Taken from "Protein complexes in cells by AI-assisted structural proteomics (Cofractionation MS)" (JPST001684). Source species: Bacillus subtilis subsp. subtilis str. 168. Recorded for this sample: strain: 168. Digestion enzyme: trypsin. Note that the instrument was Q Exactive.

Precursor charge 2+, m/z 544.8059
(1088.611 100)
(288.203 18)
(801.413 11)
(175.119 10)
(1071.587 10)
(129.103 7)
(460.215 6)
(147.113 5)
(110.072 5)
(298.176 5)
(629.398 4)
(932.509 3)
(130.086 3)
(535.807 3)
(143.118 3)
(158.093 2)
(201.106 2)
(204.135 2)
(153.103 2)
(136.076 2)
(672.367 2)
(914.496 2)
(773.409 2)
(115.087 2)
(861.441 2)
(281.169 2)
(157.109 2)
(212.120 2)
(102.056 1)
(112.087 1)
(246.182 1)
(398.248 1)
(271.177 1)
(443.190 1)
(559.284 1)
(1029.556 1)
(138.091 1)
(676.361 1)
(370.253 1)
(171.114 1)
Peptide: RSTDVLEIR (confident)
Molecular formula: C45H81N15O16
Theoretical neutral mass: 1087.5986 Da
Bonds covered: 6 of 8
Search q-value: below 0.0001
Precursor neutral mass: 1087.597 Da
Annotation:
Imm-E: 102.056
Imm-R-NH3: 112.087
y1-H2O: 157.109
y1-NH3: 158.093
y1: 175.119
y2-NH3: 271.177
y2: 288.203
b4-NH3: 443.190
b4: 460.215
precursor-H2O++: 535.807
b5: 559.284
y5: 629.398
b6: 672.367
b7: 801.413
b8: 914.496
y8: 932.509
precursor: 1088.611